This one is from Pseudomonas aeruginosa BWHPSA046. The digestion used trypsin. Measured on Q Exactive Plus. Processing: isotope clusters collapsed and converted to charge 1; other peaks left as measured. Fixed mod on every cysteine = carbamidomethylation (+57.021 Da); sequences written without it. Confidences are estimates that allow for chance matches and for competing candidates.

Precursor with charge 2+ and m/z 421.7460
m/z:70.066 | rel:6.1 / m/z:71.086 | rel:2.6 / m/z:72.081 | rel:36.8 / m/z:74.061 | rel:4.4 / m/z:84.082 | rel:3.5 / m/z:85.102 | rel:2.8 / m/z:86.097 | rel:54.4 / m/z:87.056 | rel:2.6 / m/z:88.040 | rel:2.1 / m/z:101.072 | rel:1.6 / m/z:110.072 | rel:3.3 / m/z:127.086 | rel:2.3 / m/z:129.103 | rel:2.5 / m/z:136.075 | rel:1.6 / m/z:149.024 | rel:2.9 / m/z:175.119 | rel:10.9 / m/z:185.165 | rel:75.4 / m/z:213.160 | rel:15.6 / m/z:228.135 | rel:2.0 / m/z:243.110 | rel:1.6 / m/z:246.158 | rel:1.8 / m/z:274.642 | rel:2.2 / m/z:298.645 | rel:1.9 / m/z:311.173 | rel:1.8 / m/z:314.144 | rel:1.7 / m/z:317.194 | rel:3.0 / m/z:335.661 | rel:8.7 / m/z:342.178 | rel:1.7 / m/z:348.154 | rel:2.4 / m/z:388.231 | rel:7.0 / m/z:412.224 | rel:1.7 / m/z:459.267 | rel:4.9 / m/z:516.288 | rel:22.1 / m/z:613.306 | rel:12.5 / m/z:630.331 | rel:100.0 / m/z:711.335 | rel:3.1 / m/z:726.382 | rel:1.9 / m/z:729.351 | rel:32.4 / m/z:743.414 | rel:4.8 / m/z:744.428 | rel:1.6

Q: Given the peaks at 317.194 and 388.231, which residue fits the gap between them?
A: The interval measures 71.037 and matches alanine (A), residue mass 71.037.

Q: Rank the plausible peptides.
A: VINGAAAAR
Assignment confidence: 0.99

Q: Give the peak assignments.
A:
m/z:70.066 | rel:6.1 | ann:? / m/z:71.086 | rel:2.6 | ann:? / m/z:72.081 | rel:36.8 | ann:imm V / m/z:74.061 | rel:4.4 | ann:? / m/z:84.082 | rel:3.5 | ann:? / m/z:85.102 | rel:2.8 | ann:? / m/z:86.097 | rel:54.4 | ann:imm L/I / m/z:87.056 | rel:2.6 | ann:imm N / m/z:88.040 | rel:2.1 | ann:? / m/z:101.072 | rel:1.6 | ann:? / m/z:110.072 | rel:3.3 | ann:? / m/z:127.086 | rel:2.3 | ann:? / m/z:129.103 | rel:2.5 | ann:? / m/z:136.075 | rel:1.6 | ann:? / m/z:149.024 | rel:2.9 | ann:? / m/z:175.119 | rel:10.9 | ann:y1 / m/z:185.165 | rel:75.4 | ann:a2 / m/z:213.160 | rel:15.6 | ann:b2 / m/z:228.135 | rel:2.0 | ann:internal IN / m/z:243.110 | rel:1.6 | ann:internal NGA / m/z:246.158 | rel:1.8 | ann:y2 / m/z:274.642 | rel:2.2 | ann:? / m/z:298.645 | rel:1.9 | ann:? / m/z:311.173 | rel:1.8 | ann:? / m/z:314.144 | rel:1.7 | ann:internal NGAA / m/z:317.194 | rel:3.0 | ann:y3 / m/z:335.661 | rel:8.7 | ann:? / m/z:342.178 | rel:1.7 | ann:? / m/z:348.154 | rel:2.4 | ann:? / m/z:388.231 | rel:7.0 | ann:y4 / m/z:412.224 | rel:1.7 | ann:? / m/z:459.267 | rel:4.9 | ann:y5 / m/z:516.288 | rel:22.1 | ann:y6 / m/z:613.306 | rel:12.5 | ann:y7-NH3 / m/z:630.331 | rel:100.0 | ann:y7 / m/z:711.335 | rel:3.1 | ann:? / m/z:726.382 | rel:1.9 | ann:y8-NH3 / m/z:729.351 | rel:32.4 | ann:? / m/z:743.414 | rel:4.8 | ann:y8 / m/z:744.428 | rel:1.6 | ann:?

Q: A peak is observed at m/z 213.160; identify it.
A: m/z 213.160 is identified as b2, representing the first 2 residues (VI), charge 1+.